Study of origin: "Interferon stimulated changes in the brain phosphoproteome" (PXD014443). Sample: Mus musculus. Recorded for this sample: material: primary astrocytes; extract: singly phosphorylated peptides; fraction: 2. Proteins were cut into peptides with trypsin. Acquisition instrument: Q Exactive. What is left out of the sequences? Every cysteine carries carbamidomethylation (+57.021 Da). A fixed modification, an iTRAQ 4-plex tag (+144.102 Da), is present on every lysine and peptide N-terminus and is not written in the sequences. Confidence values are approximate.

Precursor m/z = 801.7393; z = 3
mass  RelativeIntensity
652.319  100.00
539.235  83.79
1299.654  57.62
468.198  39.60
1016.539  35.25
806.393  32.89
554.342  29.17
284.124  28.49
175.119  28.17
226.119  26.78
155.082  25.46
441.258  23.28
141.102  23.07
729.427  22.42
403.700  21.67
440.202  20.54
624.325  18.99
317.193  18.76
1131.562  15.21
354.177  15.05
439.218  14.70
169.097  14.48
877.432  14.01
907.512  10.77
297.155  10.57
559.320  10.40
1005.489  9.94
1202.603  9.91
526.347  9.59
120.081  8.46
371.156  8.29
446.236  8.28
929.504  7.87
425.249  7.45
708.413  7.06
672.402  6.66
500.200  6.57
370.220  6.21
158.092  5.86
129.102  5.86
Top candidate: S(ph)GVALPGAAGVPADSEAGLLEAAR (confident)
Mods: phosphorylation on S1
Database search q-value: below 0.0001
From protein: Inactive phospholipase C-like protein 1 (Plcl1, Q3USB7)
Location: 48-71
Organism: Mus musculus
Measured neutral mass: 2402.196 Da
Stretches of unproven order: S1-V3, P6-G7, A9-G10, E16-A17
Matched peaks:
  141.102 int PA-CO
  155.082 int PG
  158.092 y1-NH3
  169.097 int PA
  175.119 y1
  226.119 int PGA
  284.124 int PAD
  297.155 int PGAA
  317.193 y3
  354.177 int PGAAG
  370.220 b3-H3PO4
  371.156 int PADS
  440.202 a3
  441.258 b4-H3PO4
  446.236 y4
  468.198 b3
  500.200 int PADSE
  539.235 b4
  554.342 b5-H3PO4
  559.320 y5
  624.325 a5
  652.319 b5
  672.402 y6
  708.413 b7-H3PO4
  729.427 y7
  806.393 b7
  877.432 b8
  907.512 b10-H3PO4
  929.504 y9
  1005.489 b10
  1016.539 y10
  1131.562 y11
  1202.603 y12
  1299.654 y13